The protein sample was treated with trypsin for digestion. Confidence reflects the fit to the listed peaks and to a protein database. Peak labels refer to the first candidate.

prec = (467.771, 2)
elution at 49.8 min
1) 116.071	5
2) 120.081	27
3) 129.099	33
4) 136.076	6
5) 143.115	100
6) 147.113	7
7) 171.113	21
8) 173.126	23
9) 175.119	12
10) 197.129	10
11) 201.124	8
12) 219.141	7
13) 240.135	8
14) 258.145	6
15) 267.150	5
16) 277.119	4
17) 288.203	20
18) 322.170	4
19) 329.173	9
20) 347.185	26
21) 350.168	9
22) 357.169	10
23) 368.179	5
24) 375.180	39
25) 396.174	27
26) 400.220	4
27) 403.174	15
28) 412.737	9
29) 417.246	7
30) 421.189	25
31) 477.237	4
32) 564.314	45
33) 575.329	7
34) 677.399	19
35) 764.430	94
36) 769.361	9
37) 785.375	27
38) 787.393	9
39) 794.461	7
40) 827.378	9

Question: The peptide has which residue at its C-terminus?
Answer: Arginine (R)

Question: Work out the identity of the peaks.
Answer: {"175.119": "y(1)", "288.203": "y(2)", "417.246": "y(3)", "564.314": "y(4)", "677.399": "y(5)", "764.430": "y(6)", "171.113": "b(2)", "258.145": "b(3)", "400.220": "y(3)-NH3", "240.135": "b(3)-H2O", "477.237": "int SLFE", "120.081": "imm F"}

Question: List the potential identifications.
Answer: GISLFEIR 99%

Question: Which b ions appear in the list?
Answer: b2 and b3.

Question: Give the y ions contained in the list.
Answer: y1, y2, y3, y4, y5 and y6.